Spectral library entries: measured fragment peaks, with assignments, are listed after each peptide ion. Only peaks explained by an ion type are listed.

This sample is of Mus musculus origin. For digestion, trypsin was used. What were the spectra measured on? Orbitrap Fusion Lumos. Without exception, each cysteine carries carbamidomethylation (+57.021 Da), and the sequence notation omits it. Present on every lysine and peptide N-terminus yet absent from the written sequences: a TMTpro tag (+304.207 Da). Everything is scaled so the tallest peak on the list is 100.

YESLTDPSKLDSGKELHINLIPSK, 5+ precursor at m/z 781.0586
```text
110.07: 26 "Imm-H"
305.22: 8 "whole tag"
318.21: 13 "y3++"
451.33: 21 "y1"
468.28: 6 "b1"
538.35: 22 "y2"
597.32: 6 "b2"
635.41: 100 "y3"
666.35: 5 "b3-H2O"
684.36: 8 "b3"
797.44: 6 "b4"
855.14: 16 "b15+++"
892.84: 13 "b16+++"
898.48: 5 "b5"
929.52: 9 "b11++"
1013.51: 36 "b6"
```
Estimated confidence: 99%

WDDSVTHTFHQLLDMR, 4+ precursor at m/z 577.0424
```text
110.07: 77 "Imm-H"
120.08: 11 "Imm-F"
159.09: 10 "Imm-W"
175.12: 19 "y1"
285.14: 9 "internal FH"
306.16: 100 "y2"
421.19: 16 "y3"
491.30: 10 "b1"
534.27: 9 "y4"
606.32: 16 "b2"
614.80: 13 "b8-H2O++"
623.81: 9 "b8++"
647.36: 18 "y5"
721.35: 32 "b3"
758.40: 12 "y6-NH3"
775.42: 14 "y6"
790.37: 8 "b4-H2O"
808.39: 24 "b4"
907.45: 8 "b5"
```
Estimated confidence: 99%

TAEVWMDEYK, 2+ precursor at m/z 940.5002
```text
136.08: 20 "Imm-Y"
159.09: 9 "Imm-W"
305.22: 57 "whole tag"
406.27: 43 "b1"
451.32: 59 "y1"
477.30: 27 "b2"
578.35: 16 "a3"
606.35: 100 "b3"
614.39: 30 "y2"
677.42: 33 "a4"
705.41: 77 "b4"
743.43: 30 "y3"
858.46: 19 "y4"
863.50: 16 "a5"
891.50: 36 "b5"
989.50: 22 "y5"
1022.54: 12 "b6"
1137.57: 22 "b7"
1175.58: 16 "y6"
1266.60: 15 "b8"
```
Estimated confidence: 99%

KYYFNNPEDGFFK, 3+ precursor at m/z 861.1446
```text
120.08: 26 "Imm-F"
305.22: 40 "whole tag"
342.13: 11 "internal PED"
369.27: 16 "b1++"
450.80: 10 "b2++"
451.32: 100 "y1"
532.33: 22 "b3++"
605.86: 14 "b4++"
662.88: 23 "b5++"
719.90: 32 "b6++"
737.53: 27 "b1"
745.47: 22 "y3"
802.48: 41 "y4"
900.58: 14 "b2"
917.51: 26 "y5"
1035.66: 11 "a3"
1143.61: 25 "y7"
```
Estimated confidence: 90%